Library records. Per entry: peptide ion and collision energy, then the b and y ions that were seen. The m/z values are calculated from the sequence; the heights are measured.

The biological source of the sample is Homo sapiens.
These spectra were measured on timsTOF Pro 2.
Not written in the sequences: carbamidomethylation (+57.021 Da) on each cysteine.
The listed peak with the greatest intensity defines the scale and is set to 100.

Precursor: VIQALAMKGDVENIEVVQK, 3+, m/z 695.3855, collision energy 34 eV
275.171 37 y2
341.218 35 b3
374.240 65 y3
412.255 52 b4
473.308 74 y4
514.284 29 b10++
525.340 32 b5
596.377 21 b6
602.351 100 y5
615.322 10 y11++
628.339 43 b12++
679.370 56 y12++
715.435 10 y6
727.417 37 b7
744.890 51 y13++
780.409 39 y14++
829.478 61 y7
836.951 53 y15++
872.469 33 y16++
936.498 19 y17++
958.520 27 y8
969.522 19 b18++
993.040 44 y18++
1027.560 21 b10
1057.589 22 y9
1126.629 40 b11
1229.637 9 y11
1357.732 35 y12
1488.773 19 y13
1559.810 27 y14

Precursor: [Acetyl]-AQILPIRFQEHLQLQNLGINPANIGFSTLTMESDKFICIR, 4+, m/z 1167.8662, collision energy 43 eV
355.198 57 b3
418.744 33 y6++
448.234 46 y3
468.282 16 b4
519.774 100 y8++
688.378 78 b11++
708.386 30 y5
808.949 68 b13++
1043.084 78 b17++
1066.529 49 y18++
1128.137 57 b19++
1150.574 55 y20++
1167.583 61 y9
1185.158 32 b20++
1264.138 16 y22++
1292.649 58 y23++
1298.623 19 y10
1349.191 45 y24++
1406.212 52 y25++
1578.851 41 b28++
1590.813 49 y28++
1616.891 41 b13

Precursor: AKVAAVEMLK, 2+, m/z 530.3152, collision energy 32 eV
200.139 100 b2
260.197 42 y2
299.208 59 b3
391.237 54 y3
520.280 23 y4
619.348 36 y5
669.393 23 b7
690.385 38 y6
761.423 63 y7
800.433 47 b8
860.491 61 y8
913.518 39 b9
988.586 11 y9

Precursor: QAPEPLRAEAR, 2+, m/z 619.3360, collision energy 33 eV
246.156 90 y2
297.156 43 b3
375.199 13 y3
426.198 58 b4
446.236 48 y4
602.337 100 y5
992.516 98 b9
1038.569 49 y9
1063.553 70 b10

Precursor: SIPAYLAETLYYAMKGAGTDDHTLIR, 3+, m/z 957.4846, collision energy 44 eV
298.176 14 b3
369.213 38 b4
435.227 14 y7++
502.335 26 y4
514.262 11 y9++
532.277 24 b5
578.291 27 y11++
639.394 31 y5
642.339 100 y12++
645.361 28 b6
707.859 68 y13++
754.421 44 y6
824.909 55 y15++
869.448 32 y7
886.950 69 b16++
906.441 26 y16++
946.488 28 b9
962.983 70 y17++
970.495 12 y8
1001.503 23 b19++
1013.507 62 y18++
1027.517 11 y9
1078.028 27 y19++
1098.554 35 y10
1113.547 15 y20++
1155.575 11 y11
1170.089 25 y21++
1251.620 39 y22++
1283.670 81 y12
1335.665 51 y24++
1414.711 64 y13

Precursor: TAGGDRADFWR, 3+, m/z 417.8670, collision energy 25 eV
361.198 8 y2
425.720 8 y6++
508.267 50 y3
511.744 26 y8++
540.255 50 y9++
575.773 100 y10++
623.294 38 y4
694.331 73 y5

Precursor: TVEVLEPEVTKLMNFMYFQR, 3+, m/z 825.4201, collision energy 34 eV
201.123 59 b2
330.166 35 b3
429.234 73 b4
613.309 100 y4
739.868 57 y11++
744.350 60 y5
902.450 35 y14++
966.971 16 y15++
1023.513 32 y16++
1073.047 59 y17++
1136.502 40 y8
1137.568 17 y18++

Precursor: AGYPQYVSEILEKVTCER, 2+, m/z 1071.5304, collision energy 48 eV
389.182 45 b4
464.192 77 y3
664.308 17 y5
680.304 45 b6
921.446 57 y7
1034.530 100 y8
1147.614 62 y9

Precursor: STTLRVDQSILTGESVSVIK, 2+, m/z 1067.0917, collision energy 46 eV
359.265 26 y3
446.297 54 y4
545.366 82 y5
632.398 33 y6
658.388 100 b6
761.440 28 y7
773.415 28 b7
818.462 31 y8
1214.674 54 b11
1315.722 54 b12

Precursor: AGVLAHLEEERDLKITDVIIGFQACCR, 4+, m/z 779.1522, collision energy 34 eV
341.218 26 b4
347.642 24 y5++
412.255 15 b5
421.176 6 y6++
495.180 14 y3
506.229 21 y8++
549.314 6 b6
562.771 37 y9++
566.217 41 y4
660.831 22 b12++
662.398 26 b7
694.276 74 y5
717.373 30 b13++
776.884 33 y13++
781.420 15 b14++
791.441 28 b8
837.962 27 b15++
841.344 48 y6
888.486 30 b16++
897.474 25 y15++
898.366 100 y7
920.484 6 b9
946.000 6 b17++
995.534 20 b18++
1011.450 19 y8
1052.076 15 b19++
1097.559 14 y18++
1108.618 14 b20++
1124.534 6 y9
1137.129 13 b21++
1223.602 23 y10
1274.692 30 b23++
1310.211 14 b24++

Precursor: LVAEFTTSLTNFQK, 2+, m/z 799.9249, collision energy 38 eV
213.160 71 b2
275.171 41 y2
284.197 100 b3
413.239 57 b4
422.240 53 y3
536.283 63 y4
560.308 71 b5
637.330 30 y5
661.356 50 b6
750.414 79 y6
837.446 69 y7
938.494 76 y8
962.519 23 b9
1039.542 79 y9
1177.610 11 b11
1186.610 40 y10
1315.653 36 y11
1386.690 73 y12

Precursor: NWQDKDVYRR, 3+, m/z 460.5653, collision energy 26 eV
297.180 38 y4++
354.693 25 y5++
418.741 34 y6++
476.254 32 y7++
494.283 23 y3
540.283 37 y8++
593.352 56 y4
633.323 100 y9++
708.379 18 y5
787.337 21 b6
951.501 10 y7